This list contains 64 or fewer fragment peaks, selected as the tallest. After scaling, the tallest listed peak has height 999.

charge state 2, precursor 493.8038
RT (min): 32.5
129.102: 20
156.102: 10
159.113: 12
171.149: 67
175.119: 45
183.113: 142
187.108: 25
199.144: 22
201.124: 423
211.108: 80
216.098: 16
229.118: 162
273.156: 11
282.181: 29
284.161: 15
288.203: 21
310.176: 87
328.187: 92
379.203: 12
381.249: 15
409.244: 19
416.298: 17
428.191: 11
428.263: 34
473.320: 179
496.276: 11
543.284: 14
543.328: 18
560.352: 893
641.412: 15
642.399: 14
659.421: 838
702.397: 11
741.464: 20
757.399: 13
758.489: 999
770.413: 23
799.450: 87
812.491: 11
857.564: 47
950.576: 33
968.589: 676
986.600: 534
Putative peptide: EVVVSGKLR
Probability correct: 0.99
Calculated monoisotopic mass: 985.5920 Da
Precursor mass error: +1.0 ppm
Share of listed intensity explained: 80%
Backbone bonds with an ion: 8 of 8
Source protein: Small ribosomal subunit protein uS3 (RPS3, P23396)
Measured neutral mass: 985.593 Da
Order not fixed by the main ion series: none
Ion assignments: 159.113 is internal-VS-CO, 171.149 is internal-VV-CO, 175.119 is y1, 187.108 is internal-VS, 199.144 is internal-VV, 201.124 is a2, 211.108 is b2-H2O, 229.118 is b2, 273.156 is internal-SGK, 288.203 is y2, 310.176 is b3-H2O, 328.187 is b3, 409.244 is b4-H2O, 416.298 is y3, 473.320 is y4, 496.276 is b5-H2O, 543.328 is y5-NH3, 560.352 is y5, 641.412 is y6-H2O, 642.399 is y6-NH3, 659.421 is y6, 741.464 is y7-NH3, 758.489 is y7, 812.491 is b8, 857.564 is y8, 986.600 is precursor

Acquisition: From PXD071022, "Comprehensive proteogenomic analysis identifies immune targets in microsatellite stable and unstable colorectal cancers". The origin of the sample is Homo sapiens. Conditions of this sample: material: primary tumor tissue (colon); clinical group: colorectal adenocarcinoma; extract: HLA class I peptides (W6/32 immunoprecipitation). Note that the peptides were measured with no protease digestion. The peptides were measured on Orbitrap Ascend.